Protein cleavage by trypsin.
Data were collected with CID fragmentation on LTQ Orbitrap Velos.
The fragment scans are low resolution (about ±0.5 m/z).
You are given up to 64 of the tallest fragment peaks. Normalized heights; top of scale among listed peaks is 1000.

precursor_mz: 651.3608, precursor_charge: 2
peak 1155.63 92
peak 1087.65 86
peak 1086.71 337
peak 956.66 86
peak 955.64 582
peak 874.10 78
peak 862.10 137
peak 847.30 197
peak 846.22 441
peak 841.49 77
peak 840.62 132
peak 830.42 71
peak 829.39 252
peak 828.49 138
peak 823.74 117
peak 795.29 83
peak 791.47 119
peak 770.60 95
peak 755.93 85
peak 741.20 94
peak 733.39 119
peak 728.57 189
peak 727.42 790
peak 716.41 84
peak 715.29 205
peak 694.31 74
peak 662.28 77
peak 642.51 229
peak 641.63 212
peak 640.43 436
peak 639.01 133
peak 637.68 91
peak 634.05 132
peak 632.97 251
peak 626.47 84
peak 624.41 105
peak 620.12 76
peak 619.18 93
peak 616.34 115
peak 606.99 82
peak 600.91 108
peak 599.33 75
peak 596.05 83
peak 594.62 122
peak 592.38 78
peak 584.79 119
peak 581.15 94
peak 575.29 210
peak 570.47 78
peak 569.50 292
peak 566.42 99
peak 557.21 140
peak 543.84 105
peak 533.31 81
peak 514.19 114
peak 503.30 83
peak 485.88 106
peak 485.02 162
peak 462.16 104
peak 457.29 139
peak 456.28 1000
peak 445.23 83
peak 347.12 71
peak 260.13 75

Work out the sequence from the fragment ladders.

The precursor sits at m/z 651.3608 with charge 2+, so the neutral mass is 1300.707 Da.

y-ion ladder, read starting at the C-terminus, from H2O plus a proton (19.018):
y2 260.13: +241.11 = possibly K/Q + L/I
y4 456.28: +196.15 = possibly P + V
y5 569.50: +113.22 = L/I
y6 640.43: +70.93 = A
y7 727.42: +86.99 = S
y8 840.62: +113.20 = L/I
y9 955.64: +115.02 = D
y10 1086.71: +131.07 = M
Beyond the last y ion, up to the whole peptide (MH+): 215.00 = possibly K/Q + S, or N + T

b series, read from the N-terminus, beginning at a proton (1.007):
b ion 347.12: +346.11 = an unread stretch
b ion 462.16: +115.04 = D
b ion 575.29: +113.13 = L/I
b ion 662.28: +86.99 = S
b ion 733.39: +71.11 = A
b ion 846.22: +112.83 = L/I
b ion 1155.63: +309.41 = an unread stretch
MH+ minus water minus the last b ion: 128.07 = K/Q

The complement of y 260.13 lies 113.04 from b 1155.63: L/I

Reading, N- to C-terminus: (215.00 Da)MDLSAL(196.15 Da)L(K/Q) (unresolved stretches are given as masses). L is written for L/I.

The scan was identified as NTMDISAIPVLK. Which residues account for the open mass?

The gap of 215.00 is NT, calculated 215.091.
The gap of 196.15 is PV, calculated 196.121.
Its calculated mass is 1300.706 Da, and the precursor gives 1300.707.

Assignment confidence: confident, 99%
Assigned peaks:
260.13: y2
347.12: b3
445.23: b4-NH3
456.28: y4
457.29: y4 M+1
462.16: b4
543.84: y10++
557.21: b5-H2O
569.50: y5
570.47: y5 M+1
575.29: b5
594.62: y11++
640.43: y6
641.63: y6 M+1
642.51: parent-H2O++
662.28: b6
715.29: b7-H2O
716.41: b7-H2O M+1
727.42: y7
728.57: y7 M+1
733.39: b7
828.49: b8-H2O
829.39: b8-NH3
830.42: b8-NH3 M+1
840.62: y8
841.49: y8 M+1
846.22: b8
847.30: b8 M+1
955.64: y9
956.66: y9 M+1
1086.71: y10
1087.65: y10 M+1
1155.63: b11